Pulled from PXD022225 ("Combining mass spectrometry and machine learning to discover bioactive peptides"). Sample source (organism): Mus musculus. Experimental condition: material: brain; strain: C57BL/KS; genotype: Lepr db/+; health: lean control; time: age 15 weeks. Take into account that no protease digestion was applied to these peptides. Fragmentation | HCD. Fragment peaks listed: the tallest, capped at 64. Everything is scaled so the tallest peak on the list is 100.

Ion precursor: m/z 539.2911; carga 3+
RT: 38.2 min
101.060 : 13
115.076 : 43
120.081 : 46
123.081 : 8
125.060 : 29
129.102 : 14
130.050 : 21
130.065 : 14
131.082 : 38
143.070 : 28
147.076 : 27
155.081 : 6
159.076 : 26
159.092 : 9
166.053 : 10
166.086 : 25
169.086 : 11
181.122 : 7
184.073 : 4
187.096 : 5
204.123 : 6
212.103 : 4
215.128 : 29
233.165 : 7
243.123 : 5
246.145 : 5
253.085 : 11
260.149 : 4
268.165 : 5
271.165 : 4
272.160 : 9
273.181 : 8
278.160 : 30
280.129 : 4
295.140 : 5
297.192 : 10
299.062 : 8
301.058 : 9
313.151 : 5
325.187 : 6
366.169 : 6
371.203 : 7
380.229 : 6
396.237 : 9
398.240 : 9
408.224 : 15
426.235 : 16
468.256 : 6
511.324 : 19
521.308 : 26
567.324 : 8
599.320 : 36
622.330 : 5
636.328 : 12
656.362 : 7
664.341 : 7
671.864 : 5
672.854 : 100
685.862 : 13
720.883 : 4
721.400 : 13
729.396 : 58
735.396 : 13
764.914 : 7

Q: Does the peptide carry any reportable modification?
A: No modification to report.

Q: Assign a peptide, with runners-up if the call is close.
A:
* SAIFGGARPREEVVQ [firm, 99%]

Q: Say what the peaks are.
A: 147.08 y1; 246.15 y2; 599.32 y11++; 672.85 y12++; 729.40 y13++; 764.91 y14++; 159.08 b2; 272.16 b3; 636.33 b12++; 685.86 b13++; 735.40 b14++; 130.05 y1-NH3; 664.34 y12-NH3++; 720.88 y13-NH3++; 131.08 a2; 120.08 immonium F

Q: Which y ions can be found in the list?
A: y1, y2, y11, y12, y13 and y14.

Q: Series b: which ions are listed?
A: b2, b3, b12, b13 and b14.

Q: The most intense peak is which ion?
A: The peak at m/z 672.854 is assigned to y12++, which represents the last 12 residues (FGGARPREEVVQ), charge 2+.

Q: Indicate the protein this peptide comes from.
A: Eukaryotic translation initiation factor 4H (Eif4h, Q9WUK2), residues 230 to 244 (not unique: other genes encoding it, 1).